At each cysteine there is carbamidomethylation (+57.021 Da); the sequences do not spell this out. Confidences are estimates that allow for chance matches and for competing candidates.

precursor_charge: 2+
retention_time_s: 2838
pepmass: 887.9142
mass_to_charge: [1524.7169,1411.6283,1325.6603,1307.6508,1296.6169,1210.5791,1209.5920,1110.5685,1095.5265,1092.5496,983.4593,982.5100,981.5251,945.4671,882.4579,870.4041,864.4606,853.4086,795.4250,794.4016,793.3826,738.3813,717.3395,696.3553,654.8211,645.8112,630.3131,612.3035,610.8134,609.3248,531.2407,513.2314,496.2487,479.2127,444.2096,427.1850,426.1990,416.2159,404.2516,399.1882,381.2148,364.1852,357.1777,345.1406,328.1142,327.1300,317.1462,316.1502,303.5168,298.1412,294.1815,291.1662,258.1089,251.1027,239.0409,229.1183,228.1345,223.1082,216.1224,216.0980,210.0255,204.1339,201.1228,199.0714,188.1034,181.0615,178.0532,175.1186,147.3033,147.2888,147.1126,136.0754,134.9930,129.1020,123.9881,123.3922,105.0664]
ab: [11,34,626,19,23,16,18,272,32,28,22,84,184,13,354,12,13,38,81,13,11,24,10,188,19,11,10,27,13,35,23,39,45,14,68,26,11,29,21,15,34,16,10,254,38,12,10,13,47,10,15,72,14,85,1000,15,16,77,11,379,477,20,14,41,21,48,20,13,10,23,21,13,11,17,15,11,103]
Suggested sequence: SYLDSNLEDGNYISGK - 90%
Molecular formula: C76H115N19O30; Calculated monoisotopic mass: 1773.8057 Da; Error: +4.6 ppm; Matched intensity: 10%; Protein match: Glutamate synthase subunit beta (KB449_12025, A0ABT6THD1); Precursor neutral mass: 1773.814 Da; Order taken from the database: S1-Y2, G10-Y12
Labelled peaks:
b2	251.1027
a2	223.1082
y3	291.1662
y8	853.4086
y13	1411.6283
y10	1095.5265
y7	738.3813
y12	1296.6169
y4	404.2516
y1	147.1126
y2	204.1339
y11	1209.5920
y1-H2O	129.1020
b3	364.1852
b4	479.2127
imm. Y	136.0754
b7	793.3826
y14	1524.7169

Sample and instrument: The material is from Cohnella sp. Sample details: strain: 56 VKM B-36720; genome: JAZDQE000000000; material: culture supernatant (secretome); extract: in-gel tryptic digest. Protease: trypsin. Fragmentation was carried out by HCD, with Q Exactive HF as the instrument.